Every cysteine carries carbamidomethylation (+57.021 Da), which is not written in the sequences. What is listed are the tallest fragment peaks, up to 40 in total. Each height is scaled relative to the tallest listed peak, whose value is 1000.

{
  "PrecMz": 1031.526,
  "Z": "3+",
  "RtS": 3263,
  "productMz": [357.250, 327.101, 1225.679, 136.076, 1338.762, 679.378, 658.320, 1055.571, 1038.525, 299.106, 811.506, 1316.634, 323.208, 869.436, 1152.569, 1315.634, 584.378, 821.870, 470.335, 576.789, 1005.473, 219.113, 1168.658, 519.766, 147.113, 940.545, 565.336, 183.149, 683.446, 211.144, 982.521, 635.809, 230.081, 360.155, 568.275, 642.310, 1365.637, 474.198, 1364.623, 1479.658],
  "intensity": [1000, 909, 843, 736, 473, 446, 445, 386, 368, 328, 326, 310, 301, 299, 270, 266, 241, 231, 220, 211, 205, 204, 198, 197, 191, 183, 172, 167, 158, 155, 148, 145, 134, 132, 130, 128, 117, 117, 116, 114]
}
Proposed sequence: YM(+31.99)PPKLENPFDNYIIGLDEGAVNIPLK, probability 0.45 or YM(+31.99)PPKLENPFDNYILGLDEGAVNIPLK, probability 0.45
Leucine and isoleucine cannot be told apart here.
Fragment ions (first sequence): 147.11 y1, 357.25 y3, 470.34 y4, 584.38 y5, 683.45 y6, 811.51 y8, 940.55 y9, 1055.57 y10, 1168.66 y11, 1225.68 y12, 1338.76 y13, 327.10 b2, 1005.47 b8, 1364.62 b11, 299.11 a2, 183.15 int IP-CO, 211.14 int IP, 323.21 int PPK, 360.16 int PFD, 474.20 int NPFD, 565.34 int PPKLE, 679.38 int PPKLEN, 136.08 imm(Y), 1365.64 b11 13C

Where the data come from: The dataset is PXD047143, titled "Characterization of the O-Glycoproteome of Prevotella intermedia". Source organism: Prevotella intermedia ATCC 25611 = DSM 20706. Sample conditions: strain: ATCC 25611. Proteins were subjected to digestion with trypsin. Measurements were performed with Orbitrap Fusion Lumos as the instrument.